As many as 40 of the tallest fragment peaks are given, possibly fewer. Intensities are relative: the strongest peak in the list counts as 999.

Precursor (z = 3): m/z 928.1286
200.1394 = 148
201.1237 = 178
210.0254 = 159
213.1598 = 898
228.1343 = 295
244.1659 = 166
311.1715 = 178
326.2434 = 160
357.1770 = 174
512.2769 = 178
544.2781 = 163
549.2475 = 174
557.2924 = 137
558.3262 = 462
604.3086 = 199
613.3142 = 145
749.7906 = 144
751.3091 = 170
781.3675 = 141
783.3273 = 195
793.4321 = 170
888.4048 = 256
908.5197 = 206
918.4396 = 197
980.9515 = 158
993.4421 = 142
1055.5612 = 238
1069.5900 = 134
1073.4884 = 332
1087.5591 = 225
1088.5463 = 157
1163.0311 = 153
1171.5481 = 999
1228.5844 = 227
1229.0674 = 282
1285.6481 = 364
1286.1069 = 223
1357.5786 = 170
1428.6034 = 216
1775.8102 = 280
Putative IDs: {"VILNPVNAGQPLHASNYELSDNAGC(+57.02)K with an M+1 precursor": "90%"}
PTMs: carbamidomethylation on C25 | Theoretical neutral mass: 2780.3552 Da | Bond coverage: 12 of 25 | Protein match: Inositol 1,4,5-trisphosphate-gated calcium channel ITPR3 (ITPR3, Q14573) | Residues: 183-208
Explained peaks:
m/z 200.1394: internal LN-CO
m/z 201.1237: internal LS
m/z 213.1598: b2
m/z 228.1343: internal LN
m/z 311.1715: internal NPV
m/z 326.2434: b3
m/z 549.2475: y5
m/z 751.3091: y7
m/z 783.3273: y14++
m/z 888.4048: y16++
m/z 980.9515: y18++
m/z 993.4421: y9
m/z 1073.4884: y20++
m/z 1163.0311: y22-NH3++
m/z 1171.5481: y22++
m/z 1228.5844: y23++
m/z 1357.5786: y12
m/z 1428.6034: y13
m/z 1775.8102: y16

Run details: Source species: Homo sapiens. Sample details: material: lung tissue; clinical group: lung adenocarcinoma tumor; method: nanoLC-MS/MS, Q Exactive Plus, data-dependent, label-free. Enzyme: trypsin. Fragmentation method: HCD.